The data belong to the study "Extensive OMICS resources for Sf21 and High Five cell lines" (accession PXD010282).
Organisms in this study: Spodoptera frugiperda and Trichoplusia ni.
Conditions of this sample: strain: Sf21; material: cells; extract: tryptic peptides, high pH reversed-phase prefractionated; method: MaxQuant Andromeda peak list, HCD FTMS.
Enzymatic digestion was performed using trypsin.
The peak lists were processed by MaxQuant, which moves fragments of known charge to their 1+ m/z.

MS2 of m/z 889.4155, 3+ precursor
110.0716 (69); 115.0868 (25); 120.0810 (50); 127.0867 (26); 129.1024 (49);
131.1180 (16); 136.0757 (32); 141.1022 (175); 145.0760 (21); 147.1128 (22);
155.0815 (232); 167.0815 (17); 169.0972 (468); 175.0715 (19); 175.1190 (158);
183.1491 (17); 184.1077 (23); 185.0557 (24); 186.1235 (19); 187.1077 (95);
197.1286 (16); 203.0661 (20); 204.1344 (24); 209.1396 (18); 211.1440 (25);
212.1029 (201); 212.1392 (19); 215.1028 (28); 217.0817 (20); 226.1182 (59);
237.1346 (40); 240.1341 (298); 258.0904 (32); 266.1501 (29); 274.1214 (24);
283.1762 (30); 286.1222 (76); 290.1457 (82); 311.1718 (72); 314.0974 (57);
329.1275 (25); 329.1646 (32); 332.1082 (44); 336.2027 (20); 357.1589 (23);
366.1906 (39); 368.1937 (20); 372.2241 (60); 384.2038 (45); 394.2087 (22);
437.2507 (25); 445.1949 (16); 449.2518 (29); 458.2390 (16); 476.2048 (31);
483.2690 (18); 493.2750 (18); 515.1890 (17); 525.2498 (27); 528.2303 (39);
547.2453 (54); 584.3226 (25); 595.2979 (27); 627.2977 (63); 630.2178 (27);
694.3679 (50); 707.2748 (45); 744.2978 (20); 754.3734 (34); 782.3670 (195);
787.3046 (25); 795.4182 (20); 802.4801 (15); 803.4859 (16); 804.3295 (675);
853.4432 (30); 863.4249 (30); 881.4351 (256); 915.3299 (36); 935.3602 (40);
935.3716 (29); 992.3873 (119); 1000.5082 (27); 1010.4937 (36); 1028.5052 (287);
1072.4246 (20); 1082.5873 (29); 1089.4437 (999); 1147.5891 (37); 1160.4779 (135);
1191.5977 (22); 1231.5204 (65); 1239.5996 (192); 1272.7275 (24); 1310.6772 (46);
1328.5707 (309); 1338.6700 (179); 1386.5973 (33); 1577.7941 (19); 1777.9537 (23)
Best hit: DSELTVHVFPNVPAAPGMPC[Carbamidomethyl]AGEDR (prob. 99%)
Modified residues: carbamidomethylation on C20
Chemical formula: C114H176N32O38S2
Monoisotopic mass: 2665.2265 Da
Mass error: -0.7 ppm
Bond coverage: 19 of 24
Measured neutral mass: 2665.225 Da
Order not fixed by the main ion series: D1-S2, T5-H7, P10-N11, G22-E23
Peak identities: Imm-H (110.0716); Imm-F (120.0810); int(PG-CO) (127.0867); int(PA-CO) (141.1022); int(PG) (155.0815); int(PA) (169.0972); a2 (175.0715); y1 (175.1190); int(PN-CO) (184.1077); b2-H2O (185.0557); int(VP) (197.1286); b2 (203.0661); int(VH-CO) (209.1396); int(PN) (212.1029); int(SE) (217.0817); int(APG) (226.1182); int(VH) (237.1346); int(PAA) (240.1341); int(PC[Carbamidomethyl]) (258.0904); int(PGM) (286.1222); y2 (290.1457); int(PNV) (311.1718); b3-H2O (314.0974); int(PC[Carbamidomethyl]A) (329.1275); b3 (332.1082); int(VHV) (336.2027); int(APGM) (357.1589); int(HVF) (384.2038); int(PAAPG) (394.2087); int(TVHV) (437.2507); b4 (445.1949); int(VFPN) (458.2390); y4 (476.2048); int(VHVF) (483.2690); int(PC[Carbamidomethyl]AGE) (515.1890); int(PAAPGM) (525.2498); b5-H2O (528.2303); y5 (547.2453); b6-H2O (627.2977); int(PC[Carbamidomethyl]AGED) (630.2178); y6 (707.2748); a7 (754.3734); b7 (782.3670); y7-NH3 (787.3046); y7 (804.3295); a8 (853.4432); b8-H2O (863.4249); b8 (881.4351); y8 (935.3716); y9 (992.3873); a9 (1000.5082); b9-H2O (1010.4937); b9 (1028.5052); y10-NH3 (1072.4246); y10 (1089.4437); y11 (1160.4779); y12 (1231.5204); b11 (1239.5996); a12 (1310.6772); y13 (1328.5707); b12 (1338.6700); b15 (1577.7941)